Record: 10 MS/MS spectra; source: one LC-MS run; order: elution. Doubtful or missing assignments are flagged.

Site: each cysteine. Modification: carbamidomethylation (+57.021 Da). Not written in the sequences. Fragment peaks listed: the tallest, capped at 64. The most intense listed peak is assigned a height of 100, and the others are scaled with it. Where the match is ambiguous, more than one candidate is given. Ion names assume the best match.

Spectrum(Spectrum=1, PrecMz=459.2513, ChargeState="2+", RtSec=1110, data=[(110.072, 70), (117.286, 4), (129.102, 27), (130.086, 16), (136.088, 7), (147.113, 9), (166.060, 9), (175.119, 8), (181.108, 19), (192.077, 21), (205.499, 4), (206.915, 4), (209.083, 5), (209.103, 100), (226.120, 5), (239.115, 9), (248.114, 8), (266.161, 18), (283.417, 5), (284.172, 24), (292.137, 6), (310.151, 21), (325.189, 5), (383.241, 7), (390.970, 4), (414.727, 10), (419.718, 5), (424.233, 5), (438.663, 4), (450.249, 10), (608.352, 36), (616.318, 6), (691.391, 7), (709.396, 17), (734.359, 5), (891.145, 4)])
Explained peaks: 147.11: y1 | 284.17: y2 | 383.24: y3 | 608.35: y5 | 709.40: y6 | 209.10: b2 | 310.15: b3 | 129.10: y1-18 | 130.09: y1-17 | 266.16: y2-18 | 691.39: y6-18 | 414.73: y7-18(2+) | 292.14: b3-18 | 616.32: b6-18 | 181.11: a2 | 450.25: precursor-18(2+) | 226.12: int(PQ) | 239.12: int(HT) | 325.19: int(PQV) | 110.07: Imm-H
Assignment: AHTPQVHK
Confidence: near certain
Modified residues: none | Theoretical neutral mass: 916.4879 Da

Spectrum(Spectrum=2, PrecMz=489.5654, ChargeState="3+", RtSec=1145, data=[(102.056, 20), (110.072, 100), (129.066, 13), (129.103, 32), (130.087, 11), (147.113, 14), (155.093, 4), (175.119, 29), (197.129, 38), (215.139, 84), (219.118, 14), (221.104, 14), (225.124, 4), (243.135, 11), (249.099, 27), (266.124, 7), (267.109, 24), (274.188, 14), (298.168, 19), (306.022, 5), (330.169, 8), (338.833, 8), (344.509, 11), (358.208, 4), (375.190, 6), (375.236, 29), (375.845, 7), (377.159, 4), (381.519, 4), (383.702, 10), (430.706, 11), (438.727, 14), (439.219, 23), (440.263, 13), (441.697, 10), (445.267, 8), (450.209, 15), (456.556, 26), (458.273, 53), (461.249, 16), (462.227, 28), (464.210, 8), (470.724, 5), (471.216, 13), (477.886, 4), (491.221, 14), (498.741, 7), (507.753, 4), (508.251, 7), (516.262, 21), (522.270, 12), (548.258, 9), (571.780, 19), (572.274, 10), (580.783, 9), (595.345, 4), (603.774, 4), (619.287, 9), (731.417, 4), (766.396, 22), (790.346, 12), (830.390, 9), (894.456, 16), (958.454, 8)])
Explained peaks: 175.12: y1 | 274.19: y2 | 375.24: y3 | 522.27: y4 | 330.17: y5(2+) | 830.39: y7 | 958.45: y8 | 548.26: y9(2+) | 243.14: b2 | 358.21: y3-17 | 458.27: y4-64 | 298.17: y5-64(2+) | 766.40: y7-64 | 894.46: y8-64 | 470.72: y8-18(2+) | 471.22: y8-17(2+) | 516.26: y9-64(2+) | 603.77: y10-18(2+) | 225.12: b2-18 | 491.22: b4-18 | 619.29: b5-18 | 790.35: b7-18 | 464.21: b8-18(2+) | 102.06: a1 | 215.14: a2 | 508.25: int(IEHQ) | 110.07: Imm-H
Assignment: EIEHQGNHM[Oxidation]TVR
Confidence: near certain
Modified residues: oxidation on M9 | Theoretical neutral mass: 1465.6732 Da

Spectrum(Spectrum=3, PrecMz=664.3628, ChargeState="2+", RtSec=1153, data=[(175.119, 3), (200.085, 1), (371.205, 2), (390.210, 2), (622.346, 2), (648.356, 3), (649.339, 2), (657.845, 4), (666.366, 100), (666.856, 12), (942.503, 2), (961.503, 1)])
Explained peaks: no assignments
Assignment: unidentified

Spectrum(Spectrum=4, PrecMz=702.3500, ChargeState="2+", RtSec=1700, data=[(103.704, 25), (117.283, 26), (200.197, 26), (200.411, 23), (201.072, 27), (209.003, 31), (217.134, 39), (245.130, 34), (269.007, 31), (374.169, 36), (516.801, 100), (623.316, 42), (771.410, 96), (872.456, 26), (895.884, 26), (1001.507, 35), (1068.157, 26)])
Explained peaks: 771.41: y7 | 872.46: y8 | 1001.51: y9 | 623.32: y11(2+) | 374.17: int(PFE)
Assignment: GTPFETPDQGKAR
Confidence: very likely
Modified residues: none | Theoretical neutral mass: 1402.6841 Da

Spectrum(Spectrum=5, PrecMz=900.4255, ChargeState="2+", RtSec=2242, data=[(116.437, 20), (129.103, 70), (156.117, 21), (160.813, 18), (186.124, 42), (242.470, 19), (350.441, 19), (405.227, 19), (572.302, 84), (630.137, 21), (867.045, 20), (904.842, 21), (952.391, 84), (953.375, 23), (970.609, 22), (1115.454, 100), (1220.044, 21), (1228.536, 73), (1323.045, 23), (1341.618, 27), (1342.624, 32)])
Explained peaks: 405.23: y3 | 952.39: y8 | 1115.45: y9 | 1228.54: y10 | 1341.62: y11 | 572.30: b6 | 186.12: int(GK) | 1342.62: y11 M+1
Assignment: TGDGKILYSQCGDVMR
Confidence: very likely
Modified residues: only the fixed ones | Theoretical neutral mass: 1798.8342 Da

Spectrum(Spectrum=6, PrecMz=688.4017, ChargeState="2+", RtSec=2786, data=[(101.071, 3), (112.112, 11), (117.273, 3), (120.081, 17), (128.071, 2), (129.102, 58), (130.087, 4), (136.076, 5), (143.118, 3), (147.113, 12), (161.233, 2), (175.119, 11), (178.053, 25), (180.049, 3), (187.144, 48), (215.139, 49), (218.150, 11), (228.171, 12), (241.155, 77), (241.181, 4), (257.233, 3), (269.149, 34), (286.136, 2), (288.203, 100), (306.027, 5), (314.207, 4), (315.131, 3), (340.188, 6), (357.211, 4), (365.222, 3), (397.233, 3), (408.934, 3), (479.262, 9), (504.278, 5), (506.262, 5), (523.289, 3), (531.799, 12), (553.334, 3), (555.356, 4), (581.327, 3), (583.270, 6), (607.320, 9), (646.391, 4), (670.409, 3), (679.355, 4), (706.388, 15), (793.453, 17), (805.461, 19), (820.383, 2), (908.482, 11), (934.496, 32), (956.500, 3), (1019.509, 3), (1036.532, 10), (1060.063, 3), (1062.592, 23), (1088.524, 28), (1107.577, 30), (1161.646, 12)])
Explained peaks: 147.11: y1 | 218.15: y2 | 365.22: y3 | 479.26: y4 | 607.32: y5 | 706.39: y6 | 805.46: y7 | 934.50: y8 | 1062.59: y9 | 531.80: y9(2+) | 581.33: y10(2+) | 215.14: b2 | 314.21: b3 | 670.41: b6 | 129.10: y1-18 | 130.09: y1-17 | 523.29: y9-17(2+) | 553.33: b5-18 | 187.14: a2 | 357.21: int(VKE) | 101.07: Imm-Q | 120.08: Imm-F
Assignment: TLVKEVVQNFAK
Confidence: near certain
Modified residues: none | Theoretical neutral mass: 1374.7871 Da

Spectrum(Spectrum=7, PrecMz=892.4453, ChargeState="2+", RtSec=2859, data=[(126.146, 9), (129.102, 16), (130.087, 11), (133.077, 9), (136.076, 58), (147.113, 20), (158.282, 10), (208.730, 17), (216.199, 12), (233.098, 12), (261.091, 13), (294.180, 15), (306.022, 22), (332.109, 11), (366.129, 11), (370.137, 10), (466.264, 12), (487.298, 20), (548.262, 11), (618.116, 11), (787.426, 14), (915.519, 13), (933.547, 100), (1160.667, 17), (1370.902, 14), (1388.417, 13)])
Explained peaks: 147.11: y1 | 294.18: y2 | 466.26: y4 | 933.55: y8 | 1160.67: y10 | 366.13: b3 | 129.10: y1-18 | 130.09: y1-17 | 915.52: y8-18 | 332.11: int(SDE) | 136.08: Imm-Y
Assignment: YSDEENLPEKLTAFK
Confidence: very likely
Modified residues: none | Theoretical neutral mass: 1782.8676 Da

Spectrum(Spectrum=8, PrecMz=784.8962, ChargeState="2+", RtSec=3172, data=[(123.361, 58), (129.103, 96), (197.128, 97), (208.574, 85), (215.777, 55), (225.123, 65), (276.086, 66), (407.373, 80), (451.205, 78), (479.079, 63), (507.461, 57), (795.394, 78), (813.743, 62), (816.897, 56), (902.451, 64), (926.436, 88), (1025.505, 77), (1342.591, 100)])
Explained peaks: 795.39: y6 | 926.44: y7 | 1025.51: y8 | 1342.59: y11
Assignment: ILGMEVMTFKEDR
Confidence: very likely
Modified residues: none | Theoretical neutral mass: 1567.7738 Da

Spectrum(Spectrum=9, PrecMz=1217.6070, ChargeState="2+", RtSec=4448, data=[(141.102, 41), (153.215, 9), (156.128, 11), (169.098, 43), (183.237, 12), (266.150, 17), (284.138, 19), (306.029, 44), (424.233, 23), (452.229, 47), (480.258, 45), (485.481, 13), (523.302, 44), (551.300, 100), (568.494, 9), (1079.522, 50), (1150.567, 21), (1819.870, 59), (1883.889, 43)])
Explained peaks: 1079.52: y10 | 1150.57: y11 | 1883.89: y18 | 169.10: b2 | 266.15: b3 | 452.23: b4 | 551.30: b5 | 141.10: a2 | 424.23: a4 | 523.30: a5 | 284.14: int(PW) | 480.26: int(PPWV)
Assignment: APPWVPAM[Oxidation]GFTLAPSLGCFVGSR
Confidence: very likely
Modified residues: oxidation on M8 | Theoretical neutral mass: 2433.1973 Da

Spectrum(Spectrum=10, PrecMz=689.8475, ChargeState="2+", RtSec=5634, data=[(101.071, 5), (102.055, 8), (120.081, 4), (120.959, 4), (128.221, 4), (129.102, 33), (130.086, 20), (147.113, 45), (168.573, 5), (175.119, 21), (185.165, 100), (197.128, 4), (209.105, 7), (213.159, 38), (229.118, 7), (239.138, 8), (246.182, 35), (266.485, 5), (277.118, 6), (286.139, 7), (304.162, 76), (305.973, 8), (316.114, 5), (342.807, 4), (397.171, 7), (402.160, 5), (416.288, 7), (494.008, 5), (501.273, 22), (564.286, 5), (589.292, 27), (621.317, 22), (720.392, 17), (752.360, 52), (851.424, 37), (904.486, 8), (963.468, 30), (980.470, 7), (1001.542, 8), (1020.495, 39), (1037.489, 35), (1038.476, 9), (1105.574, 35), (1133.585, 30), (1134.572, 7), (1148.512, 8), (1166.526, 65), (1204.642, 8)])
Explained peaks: 175.12: y1 | 304.16: y2 | 589.29: y5 | 752.36: y6 | 851.42: y7 | 980.47: y8 | 1037.49: y9 | 1166.53: y10 | 213.16: b2 | 402.16: y3-17 | 1148.51: y10-18 | 185.17: a2 | 229.12: int(VE) | 286.14: int(VEG) | 316.11: int(EGE) | 102.06: Imm-E
Assignment: LVEGEVYAVDER
Confidence: near certain
Modified residues: none | Theoretical neutral mass: 1377.6776 Da

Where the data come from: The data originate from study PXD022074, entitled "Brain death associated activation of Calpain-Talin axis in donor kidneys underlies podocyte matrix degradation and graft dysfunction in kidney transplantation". Sample source (organism): Homo sapiens. Enzyme: trypsin. Acquisition was done on Q Exactive HF.